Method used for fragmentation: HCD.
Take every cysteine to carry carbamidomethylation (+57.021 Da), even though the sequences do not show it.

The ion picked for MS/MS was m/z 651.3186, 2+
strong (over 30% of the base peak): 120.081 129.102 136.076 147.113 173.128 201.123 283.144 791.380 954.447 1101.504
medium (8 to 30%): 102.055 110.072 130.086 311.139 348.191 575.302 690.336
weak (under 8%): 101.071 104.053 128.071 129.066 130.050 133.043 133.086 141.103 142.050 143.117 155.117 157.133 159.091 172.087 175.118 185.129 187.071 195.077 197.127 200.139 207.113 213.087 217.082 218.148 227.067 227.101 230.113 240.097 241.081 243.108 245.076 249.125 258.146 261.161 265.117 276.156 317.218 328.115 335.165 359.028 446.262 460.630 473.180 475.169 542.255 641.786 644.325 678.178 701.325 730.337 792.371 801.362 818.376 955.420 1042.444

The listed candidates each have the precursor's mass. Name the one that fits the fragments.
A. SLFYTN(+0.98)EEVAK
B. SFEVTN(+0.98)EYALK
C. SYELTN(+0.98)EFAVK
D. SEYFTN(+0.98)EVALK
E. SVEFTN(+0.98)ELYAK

Answer: A (SLFYTN(+0.98)EEVAK).

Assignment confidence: very strong
Fragment ions:
102.055 immonium E
120.081 immonium F
129.102 y(1)-H2O
130.086 y(1)-NH3
136.076 immonium Y
147.113 y(1)
173.128 a(2)
200.139 y(2)-H2O
201.123 b(2)
217.082 internal TN(+0.98)
218.148 y(2)
227.067 internal N(+0.98)E-H2O
245.076 internal N(+0.98)E
261.161 internal LF
265.117 internal YT
283.144 internal FY-CO
311.139 internal FY
317.218 y(3)
348.191 b(3)
446.262 y(4)
475.169 internal TN(+0.98)EE
542.255 y(9)-H2O²⁺
575.302 y(5)
690.336 y(6)
791.380 y(7)
954.447 y(8)
1101.504 y(9)